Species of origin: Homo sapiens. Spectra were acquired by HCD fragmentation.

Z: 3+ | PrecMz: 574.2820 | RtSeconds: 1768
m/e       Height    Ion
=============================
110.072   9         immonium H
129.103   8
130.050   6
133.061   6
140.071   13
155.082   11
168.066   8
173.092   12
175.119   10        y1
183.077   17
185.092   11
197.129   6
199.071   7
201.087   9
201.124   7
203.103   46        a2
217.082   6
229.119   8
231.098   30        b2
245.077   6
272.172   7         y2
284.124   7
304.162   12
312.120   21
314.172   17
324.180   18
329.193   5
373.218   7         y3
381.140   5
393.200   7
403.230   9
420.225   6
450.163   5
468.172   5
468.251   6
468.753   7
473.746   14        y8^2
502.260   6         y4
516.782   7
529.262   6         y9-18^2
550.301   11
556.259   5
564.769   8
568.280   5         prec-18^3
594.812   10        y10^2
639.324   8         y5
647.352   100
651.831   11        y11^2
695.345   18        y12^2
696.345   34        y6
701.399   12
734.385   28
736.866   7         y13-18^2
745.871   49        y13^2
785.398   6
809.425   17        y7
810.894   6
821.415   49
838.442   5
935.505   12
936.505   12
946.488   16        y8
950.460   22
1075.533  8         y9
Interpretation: TETSNLEHLGHETPR
ID confidence: very high, 99%
Other contenders: none found
Mods: none
Formula: C71H113N23O27
Error: +3.8 ppm
Bond coverage: 13 of 14
Species: Homo sapiens
Neutral mass: 1719.824 Da
Residues whose order the peaks leave open: T1-E2